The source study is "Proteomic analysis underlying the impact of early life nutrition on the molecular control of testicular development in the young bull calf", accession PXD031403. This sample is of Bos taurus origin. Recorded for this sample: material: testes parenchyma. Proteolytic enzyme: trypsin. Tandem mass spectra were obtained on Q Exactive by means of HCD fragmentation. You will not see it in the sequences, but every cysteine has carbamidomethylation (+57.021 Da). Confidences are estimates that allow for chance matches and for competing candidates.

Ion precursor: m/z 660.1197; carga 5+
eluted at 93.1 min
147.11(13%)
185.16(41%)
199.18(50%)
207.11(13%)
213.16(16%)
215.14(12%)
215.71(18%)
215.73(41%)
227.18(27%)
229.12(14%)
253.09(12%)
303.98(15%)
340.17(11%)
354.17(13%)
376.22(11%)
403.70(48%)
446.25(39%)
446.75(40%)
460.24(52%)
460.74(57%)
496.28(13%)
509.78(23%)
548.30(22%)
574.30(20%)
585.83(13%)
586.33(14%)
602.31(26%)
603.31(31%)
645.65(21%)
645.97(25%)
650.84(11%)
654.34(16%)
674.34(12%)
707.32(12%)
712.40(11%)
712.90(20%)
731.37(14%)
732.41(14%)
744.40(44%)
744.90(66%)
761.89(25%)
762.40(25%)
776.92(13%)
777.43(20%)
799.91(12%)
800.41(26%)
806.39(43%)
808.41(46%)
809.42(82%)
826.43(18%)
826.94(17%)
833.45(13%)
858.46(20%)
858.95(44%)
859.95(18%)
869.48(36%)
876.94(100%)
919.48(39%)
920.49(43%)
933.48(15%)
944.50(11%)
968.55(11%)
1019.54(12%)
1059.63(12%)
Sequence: AYAANSHQEQM(+15.99)LAQYIESFTQGSIEAHKK, uncertain
Observed mass: 3295.562 Da
Peak labels:
147.11(13%) "y1+"
185.16(41%) "?"
199.18(50%) "?"
207.11(13%) "a2+"
213.16(16%) "?"
215.14(12%) "?"
215.71(18%) "?"
215.73(41%) "?"
227.18(27%) "?"
229.12(14%) "?"
253.09(12%) "?"
303.98(15%) "?"
340.17(11%) "?"
354.17(13%) "?"
376.22(11%) "?"
403.70(48%) "?"
446.25(39%) "?"
446.75(40%) "?"
460.24(52%) "?"
460.74(57%) "?"
496.28(13%) "?"
509.78(23%) "?"
548.30(22%) "?"
574.30(20%) "?"
585.83(13%) "?"
586.33(14%) "?"
602.31(26%) "?"
603.31(31%) "?"
645.65(21%) "?"
645.97(25%) "?"
650.84(11%) "?"
654.34(16%) "?"
674.34(12%) "?"
707.32(12%) "b13-H2O++"
712.40(11%) "?"
712.90(20%) "?"
731.37(14%) "y13++"
732.41(14%) "?"
744.40(44%) "?"
744.90(66%) "?"
761.89(25%) "?"
762.40(25%) "?"
776.92(13%) "?"
777.43(20%) "?"
799.91(12%) "?"
800.41(26%) "?"
806.39(43%) "?"
808.41(46%) "?"
809.42(82%) "?"
826.43(18%) "?"
826.94(17%) "?"
833.45(13%) "?"
858.46(20%) "?"
858.95(44%) "?"
859.95(18%) "?"
869.48(36%) "y8+"
876.94(100%) "?"
919.48(39%) "?"
920.49(43%) "?"
933.48(15%) "y16++"
944.50(11%) "?"
968.55(11%) "?"
1019.54(12%) "?"
1059.63(12%) "?"
Likely interfering peptide: VIHDHFGIVEGLM(+15.99)TTVHAITATQK/4 at m/z 659.35, with 213.16 [b2+], 376.22 [y3+], 548.30 [y5+], 602.31 [b5+], 806.39 [b7+], 919.48 [b8+]